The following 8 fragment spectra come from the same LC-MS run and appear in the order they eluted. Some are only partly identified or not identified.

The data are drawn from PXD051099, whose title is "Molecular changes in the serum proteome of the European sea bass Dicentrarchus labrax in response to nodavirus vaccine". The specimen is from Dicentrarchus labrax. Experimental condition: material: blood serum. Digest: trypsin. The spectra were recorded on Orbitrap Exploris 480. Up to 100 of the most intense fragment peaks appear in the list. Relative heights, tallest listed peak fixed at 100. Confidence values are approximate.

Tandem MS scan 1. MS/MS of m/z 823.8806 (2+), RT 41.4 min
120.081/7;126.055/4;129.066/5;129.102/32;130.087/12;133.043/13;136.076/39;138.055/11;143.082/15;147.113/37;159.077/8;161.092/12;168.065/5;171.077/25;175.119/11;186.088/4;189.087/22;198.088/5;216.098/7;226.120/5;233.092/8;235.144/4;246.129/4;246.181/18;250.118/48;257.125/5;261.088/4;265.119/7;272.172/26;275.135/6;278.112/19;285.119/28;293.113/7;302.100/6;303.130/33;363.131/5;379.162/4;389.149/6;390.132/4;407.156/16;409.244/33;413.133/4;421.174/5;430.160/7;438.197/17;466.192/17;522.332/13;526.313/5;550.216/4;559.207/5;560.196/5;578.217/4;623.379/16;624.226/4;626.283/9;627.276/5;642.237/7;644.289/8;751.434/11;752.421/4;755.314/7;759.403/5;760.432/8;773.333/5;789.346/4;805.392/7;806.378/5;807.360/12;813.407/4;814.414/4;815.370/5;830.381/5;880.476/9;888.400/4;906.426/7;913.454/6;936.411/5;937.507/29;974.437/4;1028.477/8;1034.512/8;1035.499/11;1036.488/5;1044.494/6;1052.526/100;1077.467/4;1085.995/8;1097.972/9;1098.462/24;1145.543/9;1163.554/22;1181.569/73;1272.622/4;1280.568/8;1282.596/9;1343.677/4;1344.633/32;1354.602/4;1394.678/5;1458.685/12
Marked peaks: 147.113 [y1] | 246.181 [y2] | 409.244 [y3] | 522.332 [y4] | 623.379 [y5] | 751.434 [y6] | 880.476 [y7] | 937.507 [y8] | 1052.526 [y9] | 1181.569 [y10] | 1344.633 [y11] | 1458.685 [y12] | 189.087 [b2] | 303.130 [b3] | 466.192 [b4] | 129.102 [y1-H2O] | 130.087 [y1-NH3] | 1034.512 [y9-H2O] | 1035.499 [y9-NH3] | 1163.554 [y10-H2O] | 171.077 [b2-H2O] | 285.119 [b3-H2O] | 161.092 [a2] | 275.135 [a3] | 438.197 [a4] | 815.370 [precursor-NH3^2] | 198.088 [internal TN-H2O] | 216.098 [internal TN] | 250.118 [internal NY-CO] | 265.119 [internal YE-CO] | 278.112 [internal NY] | 293.113 [internal YE] | 302.100 [internal EN(deam)G] | 379.162 [internal TNY] | 389.149 [internal NYE-H2O] | 407.156 [internal NYE] | 430.160 [internal N(deam)GEQ] | 136.076 [immonium Y]
ID: STNYEN(deam)GEQTLYVK, probability 99%
Backbone bonds with an ion: 12 of 13
Taxon: Dicentrarchus labrax

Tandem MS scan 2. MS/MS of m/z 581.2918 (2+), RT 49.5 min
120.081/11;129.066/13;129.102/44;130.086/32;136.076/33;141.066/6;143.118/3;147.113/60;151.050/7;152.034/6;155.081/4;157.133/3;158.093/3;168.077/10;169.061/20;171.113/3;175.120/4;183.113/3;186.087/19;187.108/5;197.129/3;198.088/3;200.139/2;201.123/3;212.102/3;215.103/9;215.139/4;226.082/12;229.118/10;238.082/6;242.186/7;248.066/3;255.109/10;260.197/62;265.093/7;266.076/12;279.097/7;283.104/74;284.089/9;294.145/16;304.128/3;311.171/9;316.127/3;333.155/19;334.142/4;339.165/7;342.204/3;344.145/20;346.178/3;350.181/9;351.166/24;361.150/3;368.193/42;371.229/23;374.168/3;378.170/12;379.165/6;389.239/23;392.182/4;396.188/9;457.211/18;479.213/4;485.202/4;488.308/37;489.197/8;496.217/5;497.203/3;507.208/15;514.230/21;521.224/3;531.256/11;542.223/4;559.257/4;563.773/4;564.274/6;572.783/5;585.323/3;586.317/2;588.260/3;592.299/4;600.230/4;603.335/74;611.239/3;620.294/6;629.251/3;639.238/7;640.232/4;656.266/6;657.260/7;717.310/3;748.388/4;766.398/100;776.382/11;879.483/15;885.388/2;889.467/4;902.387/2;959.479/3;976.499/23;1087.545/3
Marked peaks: 147.113 [y1] | 260.197 [y2] | 389.239 [y3] | 488.308 [y4] | 603.335 [y5] | 766.398 [y6] | 879.483 [y7] | 976.499 [y8] | 186.087 [b2] | 283.104 [b3] | 396.188 [b4] | 559.257 [b5] | 902.387 [b8] | 129.102 [y1-H2O] | 130.086 [y1-NH3] | 242.186 [y2-H2O] | 371.229 [y3-H2O] | 585.323 [y5-H2O] | 748.388 [y6-H2O] | 959.479 [y8-NH3] | 168.077 [b2-H2O] | 169.061 [b2-NH3] | 265.093 [b3-H2O] | 266.076 [b3-NH3] | 379.165 [b4-NH3] | 542.223 [b5-NH3] | 656.266 [b6-H2O] | 158.093 [a2] | 255.109 [a3] | 368.193 [a4] | 531.256 [a5] | 572.783 [precursor-NH3^2] | 187.108 [internal DV-CO] | 198.088 [internal QN(-nh3)-CO] | 201.123 [internal VE-CO] | 215.103 [internal DV] | 226.082 [internal QN(-nh3)] | 229.118 [internal VE] | 279.097 [internal YD] | 339.165 [internal QN(-nh3)I] | 342.204 [internal VEL] | 344.145 [internal DVE] | 374.168 [internal N(-nh3)IY] | 392.182 [internal IYD] | 489.197 [internal N(-nh3)IYD] | 507.208 [internal YDVE] | 136.076 [immonium Y]
ID: GQN(-nh3)IYDVELK, probability 75%; else none of these, probability 25%

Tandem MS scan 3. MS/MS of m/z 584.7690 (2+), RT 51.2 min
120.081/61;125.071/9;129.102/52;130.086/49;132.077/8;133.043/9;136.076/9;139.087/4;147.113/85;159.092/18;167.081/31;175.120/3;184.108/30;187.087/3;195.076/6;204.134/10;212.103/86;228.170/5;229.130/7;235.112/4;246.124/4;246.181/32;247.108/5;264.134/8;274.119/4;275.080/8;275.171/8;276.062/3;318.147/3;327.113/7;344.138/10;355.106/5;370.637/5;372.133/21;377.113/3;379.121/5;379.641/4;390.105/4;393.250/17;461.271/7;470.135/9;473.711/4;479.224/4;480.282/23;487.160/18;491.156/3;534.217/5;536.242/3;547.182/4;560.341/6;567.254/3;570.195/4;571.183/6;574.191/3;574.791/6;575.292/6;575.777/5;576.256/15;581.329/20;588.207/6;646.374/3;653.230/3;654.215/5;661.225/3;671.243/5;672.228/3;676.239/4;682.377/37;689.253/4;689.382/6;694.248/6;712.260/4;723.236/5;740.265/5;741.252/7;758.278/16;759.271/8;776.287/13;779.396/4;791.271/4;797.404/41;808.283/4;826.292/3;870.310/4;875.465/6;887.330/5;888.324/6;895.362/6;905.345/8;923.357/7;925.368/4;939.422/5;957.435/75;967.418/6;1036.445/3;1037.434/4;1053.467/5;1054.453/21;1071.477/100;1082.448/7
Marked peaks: 147.113 [y1] | 246.181 [y2] | 393.250 [y3] | 480.282 [y4] | 581.329 [y5] | 682.377 [y6] | 797.404 [y7] | 957.435 [y8] | 479.224 [y8^2] | 1071.477 [y9] | 536.242 [y9^2] | 212.103 [b2] | 372.133 [b3] | 487.160 [b4] | 588.207 [b5] | 689.253 [b6] | 776.287 [b7] | 923.357 [b8] | 129.102 [y1-H2O] | 130.086 [y1-NH3] | 228.170 [y2-H2O] | 779.396 [y7-H2O] | 939.422 [y8-H2O] | 1053.467 [y9-H2O] | 1054.453 [y9-NH3] | 195.076 [b2-NH3] | 355.106 [b3-NH3] | 470.135 [b4-NH3] | 570.195 [b5-H2O] | 571.183 [b5-NH3] | 671.243 [b6-H2O] | 672.228 [b6-NH3] | 758.278 [b7-H2O] | 905.345 [b8-H2O] | 184.108 [a2] | 344.138 [a3] | 895.362 [a8] | 576.256 [precursor-NH3^2] | 275.080 [internal NC(cam)] | 377.113 [internal C(cam)DT] | 390.105 [internal NC(cam)D] | 491.156 [internal NC(cam)DT] | 120.081 [immonium F] | 133.043 [immonium C(cam)]
ID: PNC(cam)DTTSFVK, probability 99%
Backbone bonds with an ion: 9 of 9
Taxon: Dicentrarchus labrax
Peptide ends: one end was not made by the enzyme

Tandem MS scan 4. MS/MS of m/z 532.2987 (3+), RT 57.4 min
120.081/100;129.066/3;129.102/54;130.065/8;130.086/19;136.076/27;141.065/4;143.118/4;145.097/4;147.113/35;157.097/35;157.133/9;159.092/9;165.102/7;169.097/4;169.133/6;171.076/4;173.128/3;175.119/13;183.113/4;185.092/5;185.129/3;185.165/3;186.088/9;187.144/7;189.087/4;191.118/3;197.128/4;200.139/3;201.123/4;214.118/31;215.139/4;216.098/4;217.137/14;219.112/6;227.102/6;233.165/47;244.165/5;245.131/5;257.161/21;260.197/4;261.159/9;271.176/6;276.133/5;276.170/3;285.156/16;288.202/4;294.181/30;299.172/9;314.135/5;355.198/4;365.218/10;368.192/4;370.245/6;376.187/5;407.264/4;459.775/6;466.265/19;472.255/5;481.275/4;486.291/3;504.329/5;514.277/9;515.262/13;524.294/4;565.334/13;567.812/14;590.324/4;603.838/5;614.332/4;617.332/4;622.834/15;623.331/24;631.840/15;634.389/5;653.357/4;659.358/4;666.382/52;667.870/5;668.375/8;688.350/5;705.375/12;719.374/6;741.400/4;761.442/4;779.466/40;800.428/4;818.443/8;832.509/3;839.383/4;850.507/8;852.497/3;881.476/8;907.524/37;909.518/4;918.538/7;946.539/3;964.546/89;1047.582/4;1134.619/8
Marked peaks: none made
ID: no peptide assigned

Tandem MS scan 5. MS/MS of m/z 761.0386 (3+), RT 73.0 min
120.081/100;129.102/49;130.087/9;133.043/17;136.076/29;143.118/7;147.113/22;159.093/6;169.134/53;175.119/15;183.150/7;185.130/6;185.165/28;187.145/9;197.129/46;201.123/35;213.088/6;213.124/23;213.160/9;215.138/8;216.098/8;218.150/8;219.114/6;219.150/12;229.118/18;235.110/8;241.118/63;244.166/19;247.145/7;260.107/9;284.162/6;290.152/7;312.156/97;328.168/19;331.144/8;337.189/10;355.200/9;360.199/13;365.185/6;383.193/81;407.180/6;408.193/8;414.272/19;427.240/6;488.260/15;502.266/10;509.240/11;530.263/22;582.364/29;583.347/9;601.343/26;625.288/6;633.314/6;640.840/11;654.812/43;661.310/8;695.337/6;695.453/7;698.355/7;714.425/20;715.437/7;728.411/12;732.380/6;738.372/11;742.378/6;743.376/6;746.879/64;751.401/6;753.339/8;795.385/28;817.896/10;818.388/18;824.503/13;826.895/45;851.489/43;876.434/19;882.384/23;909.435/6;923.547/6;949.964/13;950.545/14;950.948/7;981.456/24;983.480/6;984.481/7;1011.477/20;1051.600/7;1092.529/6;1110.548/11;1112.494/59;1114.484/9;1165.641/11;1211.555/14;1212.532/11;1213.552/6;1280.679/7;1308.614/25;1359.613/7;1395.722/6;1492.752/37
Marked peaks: 175.119 [y1] | 360.199 [y3] | 488.260 [y4] | 601.343 [y5] | 714.425 [y6] | 851.489 [y7] | 950.545 [y8] | 1051.600 [y9] | 1165.641 [y10] | 1280.679 [y11] | 640.840 [y11^2] | 698.355 [y12^2] | 1492.752 [y13] | 746.879 [y13^2] | 826.895 [y14^2] | 876.434 [y15^2] | 949.964 [y16^2] | 241.118 [b2] | 312.156 [b3] | 383.193 [b4] | 530.263 [b5] | 738.372 [y13-NH3^2] | 817.896 [y14-H2O^2] | 818.388 [y14-NH3^2] | 365.185 [b4-H2O] | 981.456 [b18-NH3^2] | 213.124 [a2] | 284.162 [a3] | 355.200 [a4] | 502.266 [a5] | 201.123 [internal TV] | 213.088 [internal PD] | 216.098 [internal NT] | 219.114 [internal AF] | 219.150 [internal FV-CO] | 247.145 [internal FV] | 260.107 [internal VC(cam)] | 290.152 [internal AAF] | 120.081 [immonium F] | 133.043 [immonium C(cam)]
ID: (+26)-VDAAFVC(cam)PDDNTVHIIQGQR, probability 90%
Backbone bonds with an ion: 17 of 19

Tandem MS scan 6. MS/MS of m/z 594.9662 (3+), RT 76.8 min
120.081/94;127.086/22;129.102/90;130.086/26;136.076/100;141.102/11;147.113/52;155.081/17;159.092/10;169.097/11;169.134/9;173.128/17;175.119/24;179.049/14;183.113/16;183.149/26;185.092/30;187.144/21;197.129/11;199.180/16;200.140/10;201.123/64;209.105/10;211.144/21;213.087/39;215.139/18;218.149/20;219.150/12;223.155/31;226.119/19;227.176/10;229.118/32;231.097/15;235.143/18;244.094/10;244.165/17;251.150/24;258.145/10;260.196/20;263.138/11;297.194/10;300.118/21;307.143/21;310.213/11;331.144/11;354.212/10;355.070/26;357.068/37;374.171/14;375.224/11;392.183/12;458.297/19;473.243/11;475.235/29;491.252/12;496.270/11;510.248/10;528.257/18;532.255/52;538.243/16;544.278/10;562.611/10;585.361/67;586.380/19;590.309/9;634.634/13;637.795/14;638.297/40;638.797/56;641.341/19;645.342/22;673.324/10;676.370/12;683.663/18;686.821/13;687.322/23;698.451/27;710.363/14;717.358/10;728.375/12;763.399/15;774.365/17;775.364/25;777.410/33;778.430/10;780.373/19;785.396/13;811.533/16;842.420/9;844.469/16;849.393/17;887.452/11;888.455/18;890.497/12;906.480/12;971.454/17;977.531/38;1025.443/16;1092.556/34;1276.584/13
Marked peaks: 179.049 [y1] | 307.143 [y2] | 475.235 [y4] | 532.255 [y5] | 645.342 [y6] | 849.393 [y8] | 229.118 [b2] | 392.183 [b3] | 491.252 [b4] | 590.309 [b5] | 728.375 [y7-CH4SO] | 785.396 [y8-CH4SO] | 374.171 [b3-H2O] | 473.243 [b4-H2O] | 201.123 [a2] | 136.076 [immonium Y]
ID: EVYVVETLGM(ox)IGPAKC(cam) via the M+1 peak, probability 98%
Backbone bonds with an ion: 10 of 15
Taxon: Dicentrarchus labrax

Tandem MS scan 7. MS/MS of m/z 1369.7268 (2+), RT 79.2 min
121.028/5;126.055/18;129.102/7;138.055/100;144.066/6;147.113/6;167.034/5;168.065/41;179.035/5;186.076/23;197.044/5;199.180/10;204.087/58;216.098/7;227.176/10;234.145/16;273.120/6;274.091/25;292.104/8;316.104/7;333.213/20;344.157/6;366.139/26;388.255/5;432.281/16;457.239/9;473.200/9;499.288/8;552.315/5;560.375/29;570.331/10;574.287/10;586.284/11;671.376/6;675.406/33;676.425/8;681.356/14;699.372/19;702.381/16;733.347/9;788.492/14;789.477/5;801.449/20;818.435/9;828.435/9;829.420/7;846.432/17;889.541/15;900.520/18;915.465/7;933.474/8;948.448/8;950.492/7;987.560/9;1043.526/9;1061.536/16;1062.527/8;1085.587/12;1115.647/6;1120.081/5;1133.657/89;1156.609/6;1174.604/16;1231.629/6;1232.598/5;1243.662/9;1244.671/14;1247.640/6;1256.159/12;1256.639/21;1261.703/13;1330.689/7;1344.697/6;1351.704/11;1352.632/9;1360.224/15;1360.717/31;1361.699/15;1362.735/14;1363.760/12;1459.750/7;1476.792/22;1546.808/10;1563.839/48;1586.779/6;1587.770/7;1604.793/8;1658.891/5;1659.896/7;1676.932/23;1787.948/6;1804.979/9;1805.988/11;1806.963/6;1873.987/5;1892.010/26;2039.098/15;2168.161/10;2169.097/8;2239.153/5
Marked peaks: 147.113 [y1] | 234.145 [y2] | 333.213 [y3] | 432.281 [y4] | 560.375 [y5] | 675.406 [y6] | 788.492 [y7] | 889.541 [y8] | 1133.657 [y10] | 1261.703 [y11] | 1476.792 [y13] | 1563.839 [y14] | 1676.932 [y15] | 1804.979 [y16] | 1892.010 [y17] | 2039.098 [y18] | 2168.161 [y19] | 2239.153 [y20] | 1120.081 [y20^2] | 1256.159 [y23^2] | 227.176 [b2] | 499.288 [b5] | 570.331 [b6] | 699.372 [b7] | 846.432 [b8] | 933.474 [b9] | 1061.536 [b10] | 1174.604 [b11] | 1604.793 [b15] | 129.102 [y1-H2O] | 1115.647 [y10-H2O] | 1244.671 [y11-NH3] | 1459.750 [y13-NH3] | 1546.808 [y14-NH3] | 1658.891 [y15-H2O] | 1659.896 [y15-NH3] | 1787.948 [y16-NH3] | 1873.987 [y17-H2O] | 1247.640 [y23-NH3^2] | 552.315 [b6-H2O] | 681.356 [b7-H2O] | 828.435 [b8-H2O] | 829.420 [b8-NH3] | 915.465 [b9-H2O] | 1043.526 [b10-H2O] | 1156.609 [b11-H2O] | 1586.779 [b15-H2O] | 1587.770 [b15-NH3] | 1243.662 [b23-H2O^2] | 199.180 [a2] | 671.376 [a7] | 1360.224 [precursor-H2O^2] | 1360.717 [precursor-NH3^2] | 216.098 [internal SQ] | 273.120 [internal GSQ] | 344.157 [internal NTQ] | 574.287 [internal PFTID] | 702.381 [internal PFTIDK] | 1805.988 [y16 13C]
ID: LLGSQAEFSQLSNTQPFTIDKVVSK via the M+1 peak, probability 99%
Backbone bonds with an ion: 19 of 24
Taxon: Dicentrarchus labrax

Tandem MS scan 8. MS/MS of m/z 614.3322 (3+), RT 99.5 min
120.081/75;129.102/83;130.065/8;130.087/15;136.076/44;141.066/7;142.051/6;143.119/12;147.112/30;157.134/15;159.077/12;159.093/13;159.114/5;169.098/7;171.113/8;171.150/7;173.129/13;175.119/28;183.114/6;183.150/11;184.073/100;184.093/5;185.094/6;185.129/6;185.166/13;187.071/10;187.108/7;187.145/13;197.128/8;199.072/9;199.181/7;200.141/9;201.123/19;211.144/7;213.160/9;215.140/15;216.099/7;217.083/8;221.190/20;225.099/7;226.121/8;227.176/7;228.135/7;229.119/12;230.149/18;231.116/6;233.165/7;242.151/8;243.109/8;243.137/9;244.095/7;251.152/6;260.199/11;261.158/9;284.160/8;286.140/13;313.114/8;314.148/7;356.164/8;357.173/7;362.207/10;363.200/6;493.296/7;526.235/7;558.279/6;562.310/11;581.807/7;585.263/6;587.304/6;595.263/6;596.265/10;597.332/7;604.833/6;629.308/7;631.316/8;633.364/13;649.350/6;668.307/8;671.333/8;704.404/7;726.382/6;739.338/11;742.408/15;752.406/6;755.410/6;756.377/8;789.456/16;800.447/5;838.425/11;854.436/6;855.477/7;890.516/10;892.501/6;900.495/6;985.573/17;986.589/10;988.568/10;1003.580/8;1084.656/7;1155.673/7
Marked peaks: 147.112 [y1] | 260.199 [y2] | 187.145 [y3^2] | 633.364 [y5] | 789.456 [y7] | 985.573 [y9] | 493.296 [y9^2] | 1084.656 [y10] | 1155.673 [y11] | 892.501 [y17^2] | 216.099 [b3] | 129.102 [y1-H2O] | 130.087 [y1-NH3] | 855.477 [y8-NH3] | 313.114 [b4-H2O] | 668.307 [b7-H2O] | 739.338 [b8-H2O] | 838.425 [b9-H2O]
ID: GGTDINQAVLT(-h2o)GVEMLLK, probability 40%; else GGTD(-h2o)INQAVLTGVEMLLK, probability 35%; else GGT(-h2o)DINQAVLTGVEMLLK, probability 10%; else none of these, probability 15%
Taxon: Dicentrarchus labrax